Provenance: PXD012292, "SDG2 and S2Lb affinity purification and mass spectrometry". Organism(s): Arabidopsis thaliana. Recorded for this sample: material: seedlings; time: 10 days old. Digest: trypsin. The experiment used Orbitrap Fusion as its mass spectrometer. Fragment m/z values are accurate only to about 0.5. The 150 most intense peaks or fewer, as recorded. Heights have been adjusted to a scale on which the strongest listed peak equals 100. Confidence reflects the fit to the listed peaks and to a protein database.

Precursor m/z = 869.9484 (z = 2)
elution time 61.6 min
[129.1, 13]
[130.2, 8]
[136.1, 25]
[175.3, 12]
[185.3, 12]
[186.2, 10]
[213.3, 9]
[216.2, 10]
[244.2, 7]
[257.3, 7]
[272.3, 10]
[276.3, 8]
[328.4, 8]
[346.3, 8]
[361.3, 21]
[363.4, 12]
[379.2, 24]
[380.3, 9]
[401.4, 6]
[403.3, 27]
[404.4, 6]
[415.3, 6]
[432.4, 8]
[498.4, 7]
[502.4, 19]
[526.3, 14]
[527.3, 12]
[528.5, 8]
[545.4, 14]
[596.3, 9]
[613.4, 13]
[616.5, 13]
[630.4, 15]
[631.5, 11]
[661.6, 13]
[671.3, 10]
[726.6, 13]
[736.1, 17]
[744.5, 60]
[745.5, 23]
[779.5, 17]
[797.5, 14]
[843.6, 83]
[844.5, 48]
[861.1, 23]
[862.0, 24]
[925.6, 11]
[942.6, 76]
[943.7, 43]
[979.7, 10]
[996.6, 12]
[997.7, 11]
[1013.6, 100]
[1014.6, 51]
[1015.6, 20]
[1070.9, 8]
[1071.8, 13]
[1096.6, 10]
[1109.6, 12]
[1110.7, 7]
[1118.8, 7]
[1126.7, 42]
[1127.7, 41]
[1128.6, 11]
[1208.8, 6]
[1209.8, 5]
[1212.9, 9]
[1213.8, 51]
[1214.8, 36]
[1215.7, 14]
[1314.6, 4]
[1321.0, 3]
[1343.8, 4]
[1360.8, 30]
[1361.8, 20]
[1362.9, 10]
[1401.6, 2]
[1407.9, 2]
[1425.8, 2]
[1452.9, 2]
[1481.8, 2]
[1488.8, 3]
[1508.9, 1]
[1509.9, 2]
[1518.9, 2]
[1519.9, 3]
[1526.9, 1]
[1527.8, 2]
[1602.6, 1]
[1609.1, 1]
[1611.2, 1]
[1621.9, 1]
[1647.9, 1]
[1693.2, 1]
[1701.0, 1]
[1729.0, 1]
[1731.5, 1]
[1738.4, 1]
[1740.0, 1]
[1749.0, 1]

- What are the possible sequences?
  YSQFSLAVVNQVNNR
Conf.: very high, 99%
Also possible: none in contention

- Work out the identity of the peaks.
  175.3 y1
272.3 y2-NH3
361.3 b3-H2O
379.2 b3
380.3 b3 M+1
403.3 y3
404.4 y3 M+1
498.4 a4
502.4 y4
526.3 b4
596.3 b5-NH3
613.4 b5 or y5-NH3
630.4 y5
726.6 b6
736.1 y13-H2O^2
744.5 y6
745.5 y6 M+1
779.5 b7-H2O
797.5 b7
843.6 y7
844.5 y7 M+1
861.1 p-H2O^2
925.6 y8-NH3
942.6 y8
943.7 y8 M+1
996.6 y9-NH3
1013.6 y9
1014.6 y9 M+1
1109.6 b10
1110.7 b10 M+1
1126.7 y10
1213.8 y11
1214.8 y11 M+1
1343.8 y12-NH3
1360.8 y12
1361.8 y12 M+1
1488.8 y13

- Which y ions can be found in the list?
  y1, y3, y4, y5, y6, y7, y8, y9, y10, y11, y12 and y13.